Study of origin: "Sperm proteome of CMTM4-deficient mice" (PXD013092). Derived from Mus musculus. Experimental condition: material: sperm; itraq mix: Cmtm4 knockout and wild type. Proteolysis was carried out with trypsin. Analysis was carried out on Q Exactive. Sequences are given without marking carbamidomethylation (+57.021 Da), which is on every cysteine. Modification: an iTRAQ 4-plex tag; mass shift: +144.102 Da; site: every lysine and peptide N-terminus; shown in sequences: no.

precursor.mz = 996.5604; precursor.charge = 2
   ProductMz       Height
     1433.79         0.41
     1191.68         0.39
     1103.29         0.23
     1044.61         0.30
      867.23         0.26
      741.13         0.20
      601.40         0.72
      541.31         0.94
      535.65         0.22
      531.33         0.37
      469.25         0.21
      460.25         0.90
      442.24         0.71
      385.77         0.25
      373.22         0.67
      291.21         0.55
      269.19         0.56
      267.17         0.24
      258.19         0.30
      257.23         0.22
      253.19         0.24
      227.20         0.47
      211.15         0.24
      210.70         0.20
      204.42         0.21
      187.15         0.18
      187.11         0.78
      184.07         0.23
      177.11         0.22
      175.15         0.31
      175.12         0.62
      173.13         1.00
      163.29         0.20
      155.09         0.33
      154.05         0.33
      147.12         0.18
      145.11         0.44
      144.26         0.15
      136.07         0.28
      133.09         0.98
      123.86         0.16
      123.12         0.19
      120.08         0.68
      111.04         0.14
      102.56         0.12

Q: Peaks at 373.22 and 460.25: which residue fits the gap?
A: Spacing 87.03 -> serine (S), residue mass 87.03.

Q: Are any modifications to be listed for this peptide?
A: Nope.

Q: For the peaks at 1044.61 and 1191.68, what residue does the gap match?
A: Delta = 147.07; match: phenylalanine (F) (residue mass 147.07).

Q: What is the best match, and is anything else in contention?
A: LDSVIEFSIQDSLLIR
Confidence: firm, 99%

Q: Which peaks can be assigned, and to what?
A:
541.31 → b4-H2O
460.25 → b3
601.40 → y5
442.24 → b3-H2O
120.08 → immonium F
373.22 → b2
175.12 → y1
145.11 → whole tag
1433.79 → y12
1191.68 → y10
258.19 → b1
1044.61 → y9

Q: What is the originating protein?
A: Adenylate kinase 2, mitochondrial (Ak2, Q9WTP6), residues 122 to 137.

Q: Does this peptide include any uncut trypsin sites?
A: No missed sites.